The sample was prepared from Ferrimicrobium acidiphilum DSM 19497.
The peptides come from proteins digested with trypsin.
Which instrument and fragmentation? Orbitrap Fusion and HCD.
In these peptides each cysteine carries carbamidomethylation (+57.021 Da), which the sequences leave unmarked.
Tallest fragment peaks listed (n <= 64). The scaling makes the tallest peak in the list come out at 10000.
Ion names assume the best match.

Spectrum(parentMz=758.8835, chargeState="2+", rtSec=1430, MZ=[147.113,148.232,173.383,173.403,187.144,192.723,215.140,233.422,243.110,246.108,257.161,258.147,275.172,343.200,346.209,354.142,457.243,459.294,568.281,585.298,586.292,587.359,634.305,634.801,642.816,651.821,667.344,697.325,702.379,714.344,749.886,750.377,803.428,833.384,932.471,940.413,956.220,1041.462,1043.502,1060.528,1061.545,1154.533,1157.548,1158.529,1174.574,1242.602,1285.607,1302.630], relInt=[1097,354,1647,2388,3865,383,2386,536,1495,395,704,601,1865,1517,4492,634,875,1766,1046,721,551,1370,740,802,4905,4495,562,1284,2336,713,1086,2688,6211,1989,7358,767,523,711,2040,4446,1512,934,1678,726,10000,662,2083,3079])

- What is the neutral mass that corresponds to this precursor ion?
  1515.752 Da. Working: subtract the proton mass 1.00728 from the m/z, then multiply by 2.

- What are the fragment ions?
  147.113,y1
275.172,y2
346.209,y3
459.294,y4
587.359,y5
702.379,y6
803.428,y7
932.471,y8
1060.528,y9
1174.574,y10
1302.630,y11
651.821,y11^2
215.140,b2
343.200,b3
457.243,b4
585.298,b5
714.344,b6
1242.602,b11
257.161,y2-18
258.147,y2-17
1043.502,y9-17
1157.548,y10-17
1285.607,y11-17
642.816,y11-18^2
568.281,b5-17
697.325,b6-17
1041.462,b9-17
1154.533,b10-17
187.144,a2
749.886,p-18^2
750.377,p-17^2
243.110,int(QN)

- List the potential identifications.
  TLQNQETDQLAQK
Certainty: 99%
Close rivals: none found

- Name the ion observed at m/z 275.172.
  m/z 275.172 = y2; the last 2 residues (QK), charge 1+.

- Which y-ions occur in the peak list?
  y1, y2, y3, y4, y5, y6, y7, y8, y9, y10 and y11.

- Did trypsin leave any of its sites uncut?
  Missed cleavages: none.